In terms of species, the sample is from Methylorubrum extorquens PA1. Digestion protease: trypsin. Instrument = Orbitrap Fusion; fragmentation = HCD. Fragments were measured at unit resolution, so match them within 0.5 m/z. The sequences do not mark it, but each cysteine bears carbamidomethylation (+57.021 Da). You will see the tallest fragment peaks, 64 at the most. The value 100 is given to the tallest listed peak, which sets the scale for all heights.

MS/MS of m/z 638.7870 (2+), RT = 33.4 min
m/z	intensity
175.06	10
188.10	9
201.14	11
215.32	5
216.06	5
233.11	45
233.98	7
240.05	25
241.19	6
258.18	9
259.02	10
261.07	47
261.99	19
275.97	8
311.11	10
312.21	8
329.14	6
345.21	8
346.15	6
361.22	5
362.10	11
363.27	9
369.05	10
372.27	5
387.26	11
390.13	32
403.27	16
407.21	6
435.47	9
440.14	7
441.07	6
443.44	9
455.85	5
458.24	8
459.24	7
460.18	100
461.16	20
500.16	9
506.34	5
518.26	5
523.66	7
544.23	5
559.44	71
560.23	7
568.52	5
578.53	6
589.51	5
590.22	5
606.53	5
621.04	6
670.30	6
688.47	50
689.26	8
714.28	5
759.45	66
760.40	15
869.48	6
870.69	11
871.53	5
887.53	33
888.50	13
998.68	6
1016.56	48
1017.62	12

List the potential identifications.
1) MEEQAEVGPMR	99%

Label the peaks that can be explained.
y1 +R (175.06) | y3 +PM (403.27) | y4 +G (460.18) | y5 +V (559.44) | y6 +E (688.47) | y7 +A (759.45) | y8 +Q (887.53) | y9 +E (1016.56) | b2 +ME (261.07) | b3 +E (390.13) | b4 +Q (518.26) | y6-H2O (670.30) | y8-H2O (869.48) | y8-H2O++ (435.47) | b3-H2O (372.27) | b4-H2O (500.16) | a2 (233.11) | a3 (362.10) | y4 M+1 (461.16) | y7 M+1 (760.40) | y8 M+1 (888.50) | y9 M+1 (1017.62)

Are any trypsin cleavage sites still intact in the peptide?
None.

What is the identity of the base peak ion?
The identity of the m/z 460.18 peak is y4: the last 4 residues (GPMR), charge 1+.